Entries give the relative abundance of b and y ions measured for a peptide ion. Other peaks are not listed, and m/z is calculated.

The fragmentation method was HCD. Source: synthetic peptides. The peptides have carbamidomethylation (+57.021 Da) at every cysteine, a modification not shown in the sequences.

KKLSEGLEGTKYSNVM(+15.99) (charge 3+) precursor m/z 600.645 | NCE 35
166.0532 [100] <y1>
129.1022 [47] <b2^2+>
265.1216 [17] <y2>
768.4069 [11] <b14^2+>
756.4614 [11] <b7>
257.1972 [10] <b2>
643.3774 [8] <b6>
586.3559 [8] <b5>
370.2813 [7] <b3>
885.5040 [6] <b8>
1043.5731 [4] <b10>

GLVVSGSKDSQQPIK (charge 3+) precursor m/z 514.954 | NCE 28
637.3409 [100] <y12^2+>
587.8068 [95] <y11^2+>
686.8752 [78] <y13^2+>
270.1812 [20] <b3>
171.1128 [20] <b2>
544.2908 [18] <y10^2+>
357.2496 [11] <y3>
815.4258 [10] <y7>
515.7800 [5] <y9^2+>
147.1128 [5] <y1>
700.3988 [5] <y6>
1174.6062 [4] <y11>
943.5208 [3] <y8>
472.2640 [3] <y8^2+>
1087.5742 [2] <y10>
260.1969 [1] <y2>
1030.5527 [1] <y9>
369.2496 [1] <b4>
485.3082 [1] <y4>
456.2816 [1] <b5>
728.4301 [1] <b8>

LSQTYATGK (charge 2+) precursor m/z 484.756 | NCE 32
855.4207 [100] <y8>
640.3301 [85] <y6>
768.3887 [54] <y7>
201.1234 [53] <b2>
305.1819 [42] <y3>
539.2824 [38] <y5>
204.1343 [32] <y2>
376.2191 [30] <y4>
147.1128 [23] <y1>
384.6980 [9] <y7^2+>
270.1448 [5] <y5^2+>

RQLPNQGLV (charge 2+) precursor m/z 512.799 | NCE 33
794.4268 [100] <b7>
398.2510 [65] <b3>
397.7170 [34] <b7^2+>
609.3467 [34] <b5>
305.1770 [18] <b5^2+>
369.2063 [16] <b6^2+>
118.0863 [11] <y1>
737.4053 [10] <b6>
285.1670 [10] <b2>
907.5108 [10] <b8>
231.1703 [8] <y2>
627.3461 [5] <y6>
248.1555 [4] <b4^2+>
495.3038 [3] <b4>
416.2504 [1] <y4>

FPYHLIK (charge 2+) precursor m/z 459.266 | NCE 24
385.7316 [100] <y6^2+>
770.4559 [36] <y6>
673.4032 [30] <y5>
147.1128 [15] <y1>
245.1284 [9] <b2>
510.3398 [7] <y4>
658.3348 [7] <b5>
337.2052 [6] <y5^2+>
771.4188 [5] <b6>
260.1969 [4] <y2>
373.2809 [3] <y3>
545.2507 [2] <b4>
408.1918 [1] <b3>
329.6710 [1] <b5^2+>

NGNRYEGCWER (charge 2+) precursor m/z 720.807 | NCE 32
175.1190 [100] <y1>
707.2930 [72] <y5>
1266.4956 [48] <b10>
999.3989 [47] <y7>
734.3217 [34] <b6>
836.3356 [30] <y6>
951.3737 [26] <b8>
442.2157 [20] <b4>
172.0717 [13] <b2>
791.3431 [11] <b7>
1137.4530 [11] <b9>
304.1616 [9] <y2>
490.2408 [9] <y3>
650.2715 [6] <y4>
605.2791 [6] <b5>
286.1146 [5] <b3>

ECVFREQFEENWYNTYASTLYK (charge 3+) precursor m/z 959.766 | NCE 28
1060.5310 [100] <y9>
1223.5942 [61] <y10>
946.4880 [43] <y8>
1468.6162 [42] <b11>
845.4404 [34] <y7>
682.3770 [31] <y6>
949.4196 [30] <b7>
611.3399 [26] <y5>
827.8514 [25] <b12^2+>
310.1761 [22] <y2>
1354.5732 [20] <b10>
1096.4880 [16] <b8>
290.0805 [16] <b2>
734.8117 [16] <b11^2+>
147.1128 [16] <y1>
1409.6736 [15] <y11>
524.3079 [14] <y4>
423.2602 [12] <y3>
1654.6954 [11] <b12>
677.7902 [11] <b10^2+>
966.4045 [8] <b14^2+>
821.3610 [7] <b6>
1523.7166 [7] <y12>
389.1489 [7] <b3>